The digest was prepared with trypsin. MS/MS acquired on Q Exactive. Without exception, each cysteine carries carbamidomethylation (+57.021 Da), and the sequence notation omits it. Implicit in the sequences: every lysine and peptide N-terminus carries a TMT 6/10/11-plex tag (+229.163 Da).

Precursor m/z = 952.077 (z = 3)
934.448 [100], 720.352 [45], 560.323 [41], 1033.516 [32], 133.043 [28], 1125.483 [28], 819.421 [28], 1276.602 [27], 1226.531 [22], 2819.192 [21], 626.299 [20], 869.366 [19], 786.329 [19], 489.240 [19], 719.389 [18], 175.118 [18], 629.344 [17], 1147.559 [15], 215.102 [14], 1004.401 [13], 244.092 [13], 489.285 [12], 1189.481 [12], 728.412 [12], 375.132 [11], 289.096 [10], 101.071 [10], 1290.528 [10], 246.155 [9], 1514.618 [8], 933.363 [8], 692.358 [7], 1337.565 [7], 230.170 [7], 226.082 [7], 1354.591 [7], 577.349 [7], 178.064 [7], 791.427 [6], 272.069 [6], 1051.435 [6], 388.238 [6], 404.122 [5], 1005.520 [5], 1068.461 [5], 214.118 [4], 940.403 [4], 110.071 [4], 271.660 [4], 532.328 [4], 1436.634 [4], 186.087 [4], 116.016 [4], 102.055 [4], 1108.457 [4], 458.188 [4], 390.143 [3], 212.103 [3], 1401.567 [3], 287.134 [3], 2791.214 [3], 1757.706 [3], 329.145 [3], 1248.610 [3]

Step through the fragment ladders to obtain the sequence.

Precursor at m/z 952.077 and 3+, hence neutral mass 2853.209 Da.

For the y series, read from the C-terminus and start from water plus a proton (19.018):
y1 175.118: +156.100 = R
y2 246.155: +71.037 = A
y4 489.240: +243.085 = possibly D + Q, or E + N, or G + W
y5 626.299: +137.059 = H
y6 786.329: +160.030 = C(+57.02)
y7 933.363: +147.034 = M(+15.99)
y8 1004.401: +71.038 = A
y10 1189.481: +185.080 = possibly A + N, or G + Q
y11 1290.528: +101.047 = T
The whole peptide (MH+) lies 1563.69 above the last y ion, matching a gap of unknown composition

For the b series, read from the N-terminus and start from a proton (1.007):
b2 388.238: +387.231 = possibly A + S, or G + T, after taking off the terminal +229.16
b3 489.285: +101.047 = T
b4 560.323: +71.038 = A
b5 720.352: +160.029 = C(+57.02)
b6 819.421: +99.069 = V
b7 934.448: +115.027 = D
b8 1033.516: +99.068 = V
b9 1147.559: +114.043 = N
b10 1276.602: +129.043 = E
b11 1436.634: +160.032 = C(+57.02)

The complement of y 1290.528 lies 128.06 from b 1436.634: Q

That gives [387.231]TACVDVNECQT[185.080]AM[Oxidation]CH[243.085]AR; these steps do not settle the rest.

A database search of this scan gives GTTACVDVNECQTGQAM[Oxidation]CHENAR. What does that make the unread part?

387.231 = [TMT6plex]-GT (calculated 387.232)
185.080 = GQ (calculated 185.080)
243.085 = EN (calculated 243.086)
Whole peptide: calculated 2853.210 Da, measured 2853.209.

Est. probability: 99%
What each peak is:
ion	m/z
immonium Q	101.071
immonium E	102.055
immonium H	110.071
immonium C(cam)	133.043
y1	175.118
internal GQ	186.087
internal VN	214.118
internal VD	215.102
internal NE-18	226.082
cleaved tag	230.170
internal NE	244.092
y2	246.155
internal QTG	287.134
internal CQ	289.096
internal DVN	329.145
internal CVD	375.132
b2	388.238
internal CQT	390.143
internal NEC	404.122
internal DVNE	458.188
y4	489.240
b3	489.285
a4	532.328
b4	560.323
y5	626.299
a5	692.358
b5	720.352
y6	786.329
a6	791.427
b6	819.421
y7-64	869.366
y7	933.363
b7	934.448
y8-64	940.403
y8	1004.401
a8	1005.520
b8	1033.516
y9-64	1068.461
y10-64	1125.483
b9	1147.559
y10	1189.481
y11-64	1226.531
a10	1248.610
b10	1276.602
y11	1290.528
y12-64	1354.591
y12-17	1401.567
b11	1436.634
y13-64	1514.618
y15-64	1757.706